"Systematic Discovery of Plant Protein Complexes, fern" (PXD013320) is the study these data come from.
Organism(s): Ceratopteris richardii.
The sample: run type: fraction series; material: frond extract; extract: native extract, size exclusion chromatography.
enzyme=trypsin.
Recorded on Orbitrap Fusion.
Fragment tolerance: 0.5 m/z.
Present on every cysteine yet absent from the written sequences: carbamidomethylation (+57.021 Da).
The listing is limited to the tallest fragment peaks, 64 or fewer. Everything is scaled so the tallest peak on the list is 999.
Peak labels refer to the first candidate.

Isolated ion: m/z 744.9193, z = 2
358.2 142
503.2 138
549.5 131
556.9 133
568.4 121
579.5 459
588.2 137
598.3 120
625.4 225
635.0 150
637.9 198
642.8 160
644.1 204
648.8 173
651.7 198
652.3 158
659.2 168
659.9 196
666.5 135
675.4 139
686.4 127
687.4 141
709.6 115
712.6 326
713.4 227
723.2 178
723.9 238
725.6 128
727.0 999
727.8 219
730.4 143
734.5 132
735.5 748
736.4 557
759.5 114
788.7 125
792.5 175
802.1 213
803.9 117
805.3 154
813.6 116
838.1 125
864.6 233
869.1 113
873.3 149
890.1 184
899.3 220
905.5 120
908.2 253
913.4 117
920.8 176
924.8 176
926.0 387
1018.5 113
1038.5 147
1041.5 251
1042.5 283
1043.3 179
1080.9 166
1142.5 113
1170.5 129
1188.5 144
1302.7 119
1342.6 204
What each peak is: y6 = 568.4; y7 +G = 625.4; y9 +WL = 924.8; y10 +N = 1038.5; y12^2+ +VH = 637.9; b7 = 864.6; b9 +GP = 1018.5; b13 = 1342.6; b6-NH3 = 734.5; parent-H2O^2+ = 735.5
Proposed peptide: TIVHNWLGPGVAPK [0.99]
Chemical formula: C70H109N19O17
Theoretical neutral mass: 1487.8249 Da
Backbone bonds with an ion: 7 of 13
Protein's organism: Ceratopteris richardii
Neutral mass: 1487.824 Da